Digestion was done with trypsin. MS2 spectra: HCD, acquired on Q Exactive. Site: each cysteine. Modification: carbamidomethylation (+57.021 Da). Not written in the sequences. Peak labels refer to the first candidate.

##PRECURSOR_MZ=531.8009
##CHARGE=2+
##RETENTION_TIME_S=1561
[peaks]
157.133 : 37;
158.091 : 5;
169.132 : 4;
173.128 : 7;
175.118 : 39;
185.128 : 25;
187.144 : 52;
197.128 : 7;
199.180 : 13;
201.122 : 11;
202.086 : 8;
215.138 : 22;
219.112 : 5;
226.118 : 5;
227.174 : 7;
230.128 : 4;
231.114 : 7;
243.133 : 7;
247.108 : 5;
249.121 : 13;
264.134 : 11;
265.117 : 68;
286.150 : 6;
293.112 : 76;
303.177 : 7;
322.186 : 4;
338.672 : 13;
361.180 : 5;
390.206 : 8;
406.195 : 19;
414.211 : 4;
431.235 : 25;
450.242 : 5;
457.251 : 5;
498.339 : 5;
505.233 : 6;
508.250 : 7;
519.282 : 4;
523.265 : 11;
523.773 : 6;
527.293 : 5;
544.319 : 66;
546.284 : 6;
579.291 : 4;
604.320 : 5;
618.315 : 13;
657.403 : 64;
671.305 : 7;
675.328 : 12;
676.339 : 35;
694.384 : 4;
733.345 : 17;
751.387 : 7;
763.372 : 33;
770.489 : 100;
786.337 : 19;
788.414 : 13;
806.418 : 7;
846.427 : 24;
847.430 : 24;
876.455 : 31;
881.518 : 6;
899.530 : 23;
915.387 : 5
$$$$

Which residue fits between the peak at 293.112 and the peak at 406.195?
The gap comes to 113.083. The residue that fits is leucine or isoleucine (L/I), residue mass 113.084.

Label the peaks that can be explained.
y_1 +R (175.118), y_2 +Q (303.177), y_3 +Q (431.235), y_4 +L (544.319), y_5 +L (657.403), y_6 +L (770.489), y_7 +E (899.530), b_2 +YE (293.112), b_3 +L (406.195), b_4 +L (519.282), y_1-NH3 (158.091), y_2-NH3 (286.150), y_3-NH3 (414.211), y_4-NH3 (527.293), y_7-H2O (881.518), a_2 (265.117), internal-LL-CO (199.180), internal-EL-CO (215.138), internal-LL (227.174), internal-EL (243.133)

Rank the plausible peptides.
1. YELLLQQR (high)